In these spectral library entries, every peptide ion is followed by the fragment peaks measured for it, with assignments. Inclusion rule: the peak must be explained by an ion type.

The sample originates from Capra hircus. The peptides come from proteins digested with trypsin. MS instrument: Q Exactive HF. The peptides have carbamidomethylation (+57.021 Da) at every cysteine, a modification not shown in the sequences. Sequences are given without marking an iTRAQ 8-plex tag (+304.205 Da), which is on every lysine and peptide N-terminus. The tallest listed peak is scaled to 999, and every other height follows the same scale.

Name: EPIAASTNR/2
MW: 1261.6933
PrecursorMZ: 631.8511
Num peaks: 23
112.087 52 imm R-NH3
158.093 55 y1-NH3
175.119 235 y1
183.149 113 internal PI-CO
211.145 72 internal PI
272.135 78 y2-NH3
282.181 91 internal PIA
289.163 43 y2
353.219 60 internal PIAA
373.183 36 y3-NH3
390.210 32 y3
406.255 89 a1
434.251 523 b1
460.217 50 y4-NH3
477.242 54 y4
548.277 83 y5
619.315 183 y6
644.384 22 b3
715.419 36 b4
732.393 68 y7
811.431 66 y8-H2O
812.424 90 y8-NH3
829.452 999 y8
Conf.: secure, 99%

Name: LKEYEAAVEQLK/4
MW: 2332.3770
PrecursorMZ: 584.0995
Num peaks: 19
101.071 163 imm Q
102.055 276 imm E
136.076 178 imm Y
171.113 47 internal AV
229.119 48 internal VE
282.704 41 y2²⁺
305.209 144 whole tag
418.293 216 b1
425.798 257 b2²⁺
451.314 821 y1
490.320 549 b3²⁺
564.400 266 y2
571.851 293 b4²⁺
636.372 999 b5²⁺
671.891 942 b6²⁺
675.431 122 y3-NH3
692.458 41 y3
707.410 686 b7²⁺
756.944 94 b8²⁺
Conf.: secure, 99%